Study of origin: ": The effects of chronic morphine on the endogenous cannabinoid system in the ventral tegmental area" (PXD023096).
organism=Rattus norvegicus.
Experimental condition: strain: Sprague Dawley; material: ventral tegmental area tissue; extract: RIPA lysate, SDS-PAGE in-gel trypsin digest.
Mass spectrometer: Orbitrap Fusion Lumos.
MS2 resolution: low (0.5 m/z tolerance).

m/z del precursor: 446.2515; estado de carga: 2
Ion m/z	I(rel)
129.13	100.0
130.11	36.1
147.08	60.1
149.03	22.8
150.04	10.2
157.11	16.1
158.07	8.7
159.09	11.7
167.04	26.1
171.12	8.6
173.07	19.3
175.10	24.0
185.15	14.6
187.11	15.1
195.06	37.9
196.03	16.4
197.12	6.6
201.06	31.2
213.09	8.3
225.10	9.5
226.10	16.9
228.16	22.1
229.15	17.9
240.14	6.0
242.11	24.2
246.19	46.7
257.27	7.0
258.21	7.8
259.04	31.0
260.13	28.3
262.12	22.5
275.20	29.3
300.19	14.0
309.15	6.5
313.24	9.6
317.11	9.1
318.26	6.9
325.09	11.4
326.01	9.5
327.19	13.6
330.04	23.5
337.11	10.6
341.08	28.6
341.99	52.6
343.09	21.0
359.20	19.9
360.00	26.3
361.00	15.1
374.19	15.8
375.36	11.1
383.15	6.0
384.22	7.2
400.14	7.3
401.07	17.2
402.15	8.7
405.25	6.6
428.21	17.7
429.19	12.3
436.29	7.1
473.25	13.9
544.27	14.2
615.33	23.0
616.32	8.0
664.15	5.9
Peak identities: 147.08 = y1 +K, 275.20 = y2 +K, 374.19 = y3 +V, 473.25 = y4 +V, 544.27 = y5 +A, 615.33 = y6 +A, 129.13 = y1-H2O, 257.27 = y2-H2O, 258.21 = y2-NH3, 259.04 = b2-H2O, 330.04 = b3-H2O, 401.07 = b4-H2O, 616.32 = y6+i
Hits:
1) EM(ox)AAVVKK (very strong, 99%)
Molecular formula: C38H70N10O12S
Monoisotopic mass: 890.4895 Da
Precursor mass error: -1.2 ppm
Matched intensity: 29%
Taxon: Rattus norvegicus
Stretches of unproven order: E1-M2